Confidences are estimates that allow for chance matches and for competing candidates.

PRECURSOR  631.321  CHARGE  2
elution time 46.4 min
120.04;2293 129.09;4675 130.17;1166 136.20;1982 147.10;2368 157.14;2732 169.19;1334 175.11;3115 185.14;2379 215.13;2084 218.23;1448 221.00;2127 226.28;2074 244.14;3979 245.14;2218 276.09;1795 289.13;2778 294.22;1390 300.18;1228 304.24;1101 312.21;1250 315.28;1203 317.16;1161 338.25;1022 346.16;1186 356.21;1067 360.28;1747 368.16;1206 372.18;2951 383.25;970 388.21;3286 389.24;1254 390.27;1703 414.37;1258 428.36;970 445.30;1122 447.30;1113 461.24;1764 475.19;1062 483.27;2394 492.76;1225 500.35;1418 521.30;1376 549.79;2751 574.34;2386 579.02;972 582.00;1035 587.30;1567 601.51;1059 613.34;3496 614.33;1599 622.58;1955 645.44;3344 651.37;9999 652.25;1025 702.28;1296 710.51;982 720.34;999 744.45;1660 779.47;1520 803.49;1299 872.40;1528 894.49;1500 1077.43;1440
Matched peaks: y1 +R = 175.11; y2 +E = 304.24; y5 +PLH = 651.37; y6 +K = 779.47; y6(2+) = 390.27; y7 +D = 894.49; y8(2+) +F = 521.30; y9(2+) +G = 549.79; b2 +YG = 221.00; b3 +F = 368.16; b4 +D = 483.27; y1-H2O = 157.14; b7-H2O = 803.49; prec-H2O(2+) = 622.58; imm F = 120.04; y5 13C = 652.25
Likeliest peptide: YGFDKPLHER
Match probability: 99%
Close rivals: none close
PTMs: none
Theoretical neutral mass: 1260.6251 Da
Share of listed intensity explained: 31%
Backbone bonds with an ion: 7 of 9
Residues whose order the peaks leave open: P6-H8

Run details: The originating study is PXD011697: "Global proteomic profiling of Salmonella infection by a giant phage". The origin of the sample is Salmonella phage SPN3US. Sample conditions: material: cells; medium: M9CA medium with glucose. Enzymatic digestion was performed using trypsin. The experiment used Orbitrap Fusion Lumos as its mass spectrometer. Fragments were measured at unit resolution, so match them within 0.5 m/z.